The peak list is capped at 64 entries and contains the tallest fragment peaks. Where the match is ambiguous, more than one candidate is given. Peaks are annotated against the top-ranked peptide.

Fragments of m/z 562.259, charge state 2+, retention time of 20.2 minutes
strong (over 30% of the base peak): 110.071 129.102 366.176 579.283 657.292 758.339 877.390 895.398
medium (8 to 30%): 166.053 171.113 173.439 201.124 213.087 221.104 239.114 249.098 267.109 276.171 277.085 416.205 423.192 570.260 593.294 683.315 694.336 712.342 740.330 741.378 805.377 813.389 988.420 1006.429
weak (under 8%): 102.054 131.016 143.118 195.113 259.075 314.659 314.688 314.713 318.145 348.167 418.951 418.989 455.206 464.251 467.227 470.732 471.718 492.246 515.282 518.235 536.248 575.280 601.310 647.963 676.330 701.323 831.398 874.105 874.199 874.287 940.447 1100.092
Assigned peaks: y7-H2O+ (877.390) | immonium H (110.071) | y6+ (758.339) | y7+ (895.398) | y5+ (657.292) | b3+ (366.176) | a2+ (201.124) | y8-H2O+ (1006.429) | y3+ (423.192) | y1+ (166.053) | y5-CH4SO+ (593.294) | internal-HT (239.114) | y2-H2O+ (277.085) | internal-EH (267.109) | y4+ (570.260) | internal-FK (276.171) | internal-EH-H2O (249.098) | internal-HT-H2O (221.104) | b6-H2O+ (683.315) | y6-H2O+ (740.330) | b4+ (467.227) | internal-SFKE (492.246) | y7-CH4SO+ (831.398) | immonium E (102.054) | b6+ (701.323) | b3-H2O+ (348.167) | b8-H2O+ (940.447) | internal-TSFK (464.251) | b5-H2O+ (536.248) | b8-H2O++ (470.732)
Top candidate: VEHTSFKEM[Oxidation], probability 0.99
Modifications: oxidation on M9
Calculated monoisotopic mass: 1122.5016 Da
Explained intensity: 67%
Backbone bonds with an ion: 6 of 8
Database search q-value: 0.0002
Measured neutral mass: 1122.503 Da

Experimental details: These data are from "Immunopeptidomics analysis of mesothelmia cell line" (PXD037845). Species of origin: Homo sapiens. Cryomilled cells lysed in IGEPAL buffer; HLA-I complexes captured with W6/32 antibody, eluted with 10% acetic acid, RP-HPLC fractionated into 48 fractions concatenated to 10; nanoLC C18 Orbitrap Fusion DDA, HCD, no enzyme. Protease treatment was omitted before the peptides were measured. MS used: Orbitrap Fusion.